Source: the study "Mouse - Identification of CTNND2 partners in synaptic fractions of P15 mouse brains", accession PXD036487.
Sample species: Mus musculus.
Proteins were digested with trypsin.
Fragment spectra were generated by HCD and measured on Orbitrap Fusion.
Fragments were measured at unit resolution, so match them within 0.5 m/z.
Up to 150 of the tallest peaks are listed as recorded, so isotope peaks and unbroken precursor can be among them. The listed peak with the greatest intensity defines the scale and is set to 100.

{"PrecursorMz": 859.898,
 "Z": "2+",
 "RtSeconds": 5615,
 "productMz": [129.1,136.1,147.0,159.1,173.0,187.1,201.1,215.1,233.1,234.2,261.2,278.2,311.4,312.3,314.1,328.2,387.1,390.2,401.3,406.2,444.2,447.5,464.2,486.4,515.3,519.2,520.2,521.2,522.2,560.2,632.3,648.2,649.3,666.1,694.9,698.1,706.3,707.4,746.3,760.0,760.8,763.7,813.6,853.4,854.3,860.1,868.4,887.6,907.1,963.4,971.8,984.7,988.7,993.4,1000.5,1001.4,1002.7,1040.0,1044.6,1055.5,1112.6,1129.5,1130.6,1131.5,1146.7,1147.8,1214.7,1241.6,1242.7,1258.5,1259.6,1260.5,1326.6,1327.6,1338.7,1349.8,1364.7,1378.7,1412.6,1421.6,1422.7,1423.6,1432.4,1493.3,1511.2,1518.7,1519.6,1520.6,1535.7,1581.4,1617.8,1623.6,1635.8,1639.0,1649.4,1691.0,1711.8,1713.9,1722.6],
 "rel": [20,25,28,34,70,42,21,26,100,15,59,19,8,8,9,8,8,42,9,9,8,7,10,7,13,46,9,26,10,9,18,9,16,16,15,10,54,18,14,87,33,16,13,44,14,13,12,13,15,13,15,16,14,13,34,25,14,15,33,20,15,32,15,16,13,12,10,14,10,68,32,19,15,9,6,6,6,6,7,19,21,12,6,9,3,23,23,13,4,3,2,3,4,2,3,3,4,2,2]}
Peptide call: SIPYEEFFGQGWMK [confident, 99%]
Modifications: none; Molecular formula: C82H111N17O22S; Matched intensity: 48%; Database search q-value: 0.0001; Stretches of unproven order: S1-I2
Fragment assignments: y12++ (760.0) | a2 (173.0) | y10 (1258.5) | y2-NH3 (261.2) | y6 (706.3) | y7 (853.4) | imm(W) (159.1) | y8 (1000.5) | y9 (1129.5) | y10 isotope (1259.6) | y1 (147.0) | y4 (521.2) | imm(Y) (136.1) | y8 isotope (1001.4) | y12 isotope (1519.6) | y12 (1518.7) | b2 (201.1) | y11 isotope (1422.7) | y1-H2O (129.1) | y11 (1421.6) | y2 (278.2) | y6 isotope (707.4) | y5-NH3 (632.3) | y5 (649.3) | y9 isotope (1130.6) | y7 isotope (854.3) | y3 (464.2) | y4 isotope (522.2) | b4-NH3 (444.2)